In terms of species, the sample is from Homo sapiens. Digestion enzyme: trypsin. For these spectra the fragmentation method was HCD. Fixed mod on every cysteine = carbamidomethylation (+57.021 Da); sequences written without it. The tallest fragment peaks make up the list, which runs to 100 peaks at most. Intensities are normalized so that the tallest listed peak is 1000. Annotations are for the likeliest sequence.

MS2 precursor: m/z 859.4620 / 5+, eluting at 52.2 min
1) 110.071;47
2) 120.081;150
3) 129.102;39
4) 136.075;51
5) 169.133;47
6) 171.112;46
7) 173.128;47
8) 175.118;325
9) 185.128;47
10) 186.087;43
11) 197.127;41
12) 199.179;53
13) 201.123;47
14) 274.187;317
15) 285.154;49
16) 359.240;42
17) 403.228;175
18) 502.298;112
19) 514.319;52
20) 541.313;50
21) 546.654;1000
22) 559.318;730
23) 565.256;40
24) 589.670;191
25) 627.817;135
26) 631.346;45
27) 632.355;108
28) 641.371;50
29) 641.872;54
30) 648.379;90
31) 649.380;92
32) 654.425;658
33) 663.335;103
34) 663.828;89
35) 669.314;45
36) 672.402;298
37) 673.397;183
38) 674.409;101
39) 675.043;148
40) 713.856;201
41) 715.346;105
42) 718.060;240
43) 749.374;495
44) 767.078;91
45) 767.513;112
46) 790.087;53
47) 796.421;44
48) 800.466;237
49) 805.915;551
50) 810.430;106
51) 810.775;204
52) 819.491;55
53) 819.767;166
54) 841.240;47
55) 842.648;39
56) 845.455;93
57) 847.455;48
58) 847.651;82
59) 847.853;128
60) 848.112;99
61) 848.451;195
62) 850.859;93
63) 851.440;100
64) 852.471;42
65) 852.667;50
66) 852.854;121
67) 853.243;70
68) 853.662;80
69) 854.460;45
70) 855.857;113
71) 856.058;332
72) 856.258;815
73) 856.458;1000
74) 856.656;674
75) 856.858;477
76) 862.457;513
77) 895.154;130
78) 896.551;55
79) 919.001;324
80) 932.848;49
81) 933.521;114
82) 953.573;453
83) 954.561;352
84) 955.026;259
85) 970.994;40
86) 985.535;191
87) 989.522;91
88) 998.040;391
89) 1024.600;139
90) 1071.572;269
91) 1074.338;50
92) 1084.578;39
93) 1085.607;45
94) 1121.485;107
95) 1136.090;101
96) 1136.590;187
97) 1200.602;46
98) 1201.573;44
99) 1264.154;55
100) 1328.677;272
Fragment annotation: 175.118 -> y1, 669.314 -> y5, 627.817 -> y10++, 663.335 -> y11++, 713.856 -> y12++, 749.374 -> y13++, 805.915 -> y14++, 862.457 -> y15++, 919.001 -> y16++, 998.040 -> y18++, 1071.572 -> y19++, 1136.090 -> y20++, 1264.154 -> y22++, 1328.677 -> y23++, 201.123 -> b2, 641.371 -> b6, 856.458 -> b8, 819.491 -> b14++, 546.654 -> b14+++, 589.670 -> b15+++, 632.355 -> b16+++, 675.043 -> b17+++, 718.060 -> b18+++, 767.078 -> b19+++, 819.767 -> b21+++, 895.154 -> b23+++, 932.848 -> b24+++, 989.522 -> y18-NH3++, 173.128 -> a2, 855.857 -> precursor-H2O^5, 856.058 -> precursor-NH3^5, 171.112 -> int(GL), 185.128 -> int(AI), 285.154 -> int(GNL), 110.071 -> Imm-H, 120.081 -> Imm-F, 856.258 -> precursor-NH3^5 isotope, 1136.590 -> y20++ isotope
Interpretation: SIRGNLNTRLRKLDEQQEFSAIILATAGLQRMGWHNR
Probability correct: 99%
PTMs: none
Calculated monoisotopic mass: 4292.2825 Da
Share of listed intensity explained: 51%
Protein match: Porphobilinogen deaminase (HMBS, P08397)
Residues: 165-201
Organism: Homo sapiens
Neutral mass: 4292.274 Da